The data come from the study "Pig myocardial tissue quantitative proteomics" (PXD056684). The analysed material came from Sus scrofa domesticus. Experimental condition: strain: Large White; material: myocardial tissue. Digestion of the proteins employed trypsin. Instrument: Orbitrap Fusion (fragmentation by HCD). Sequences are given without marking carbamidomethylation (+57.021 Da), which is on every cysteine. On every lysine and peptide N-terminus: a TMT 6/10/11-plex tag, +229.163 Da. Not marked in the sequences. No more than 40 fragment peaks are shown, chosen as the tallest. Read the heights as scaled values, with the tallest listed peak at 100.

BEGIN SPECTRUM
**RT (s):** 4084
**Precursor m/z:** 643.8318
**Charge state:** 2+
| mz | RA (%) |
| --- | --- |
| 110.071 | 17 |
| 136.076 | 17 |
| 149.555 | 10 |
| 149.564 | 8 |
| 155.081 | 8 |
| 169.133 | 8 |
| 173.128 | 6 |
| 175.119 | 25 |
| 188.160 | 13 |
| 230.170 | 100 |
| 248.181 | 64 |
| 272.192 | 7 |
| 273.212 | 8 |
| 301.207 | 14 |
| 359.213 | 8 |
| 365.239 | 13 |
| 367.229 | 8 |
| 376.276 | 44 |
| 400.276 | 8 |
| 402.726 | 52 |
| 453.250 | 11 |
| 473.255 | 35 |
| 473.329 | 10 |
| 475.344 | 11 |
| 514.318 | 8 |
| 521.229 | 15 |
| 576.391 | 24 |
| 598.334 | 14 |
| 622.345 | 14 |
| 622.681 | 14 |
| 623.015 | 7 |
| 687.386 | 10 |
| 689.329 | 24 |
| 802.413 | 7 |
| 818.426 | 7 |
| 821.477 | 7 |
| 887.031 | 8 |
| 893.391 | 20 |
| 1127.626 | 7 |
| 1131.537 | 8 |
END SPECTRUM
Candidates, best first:
  ESGADIYFR (90%)
Elemental formula: C55[13C]4H88N13[15N]O18
Calculated mass: 1285.6506 Da
Precursor error: -1.2 ppm
Matched intensity: 28%
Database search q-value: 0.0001
Protein's organism: Sus scrofa
Neutral mass: 1285.649 Da
Order taken from the database: S2-D5, Y7-F8
Ions assigned:
  136.076 immonium Y
  175.119 y(1)
  230.170 whole tag
  359.213 b(1)
  598.334 y(4)
  689.329 b(5)
  802.413 b(6)